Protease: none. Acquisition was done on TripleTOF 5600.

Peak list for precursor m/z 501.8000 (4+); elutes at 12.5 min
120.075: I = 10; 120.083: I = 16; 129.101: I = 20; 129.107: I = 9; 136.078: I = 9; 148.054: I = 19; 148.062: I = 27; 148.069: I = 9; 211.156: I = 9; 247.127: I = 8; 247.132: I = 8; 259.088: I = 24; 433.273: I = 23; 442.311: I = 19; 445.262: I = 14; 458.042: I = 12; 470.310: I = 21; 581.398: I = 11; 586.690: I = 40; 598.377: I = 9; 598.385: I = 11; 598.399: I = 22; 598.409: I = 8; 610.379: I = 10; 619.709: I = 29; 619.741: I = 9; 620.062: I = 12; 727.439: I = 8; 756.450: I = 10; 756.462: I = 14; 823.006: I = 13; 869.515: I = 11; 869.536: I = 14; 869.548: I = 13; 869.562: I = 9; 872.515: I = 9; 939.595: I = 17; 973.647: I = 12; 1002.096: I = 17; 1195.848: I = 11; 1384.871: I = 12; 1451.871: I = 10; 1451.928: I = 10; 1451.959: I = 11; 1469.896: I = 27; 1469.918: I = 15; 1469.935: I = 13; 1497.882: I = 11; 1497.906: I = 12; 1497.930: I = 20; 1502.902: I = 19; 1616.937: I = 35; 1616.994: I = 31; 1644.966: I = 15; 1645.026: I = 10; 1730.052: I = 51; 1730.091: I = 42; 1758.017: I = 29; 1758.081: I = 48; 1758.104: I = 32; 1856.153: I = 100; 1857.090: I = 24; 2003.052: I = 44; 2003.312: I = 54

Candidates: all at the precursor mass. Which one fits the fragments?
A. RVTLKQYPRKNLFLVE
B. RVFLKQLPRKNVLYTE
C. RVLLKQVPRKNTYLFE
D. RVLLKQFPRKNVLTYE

A. For the b and y ions, the match counts are 13 for A, 3 for B, 3 for C and 3 for D.

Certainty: 99%
Peak annotations:
b2-NH3++: 120.075
imm F: 120.083
imm Y: 136.078
y1+: 148.062
y2+: 247.127
a4+: 442.311
b7++: 445.262
b4+: 470.310
b5-NH3+: 581.398
b14+++: 586.690
b5+: 598.399
b15+++: 619.709
internal PRKNLF: 756.450
b13++: 823.006
b7-NH3+: 872.515
b11+: 1384.871
a12+: 1469.918
b12+: 1497.906
a13+: 1616.994
b13+: 1644.966
a14+: 1730.052
b14+: 1758.081
b15+: 1857.090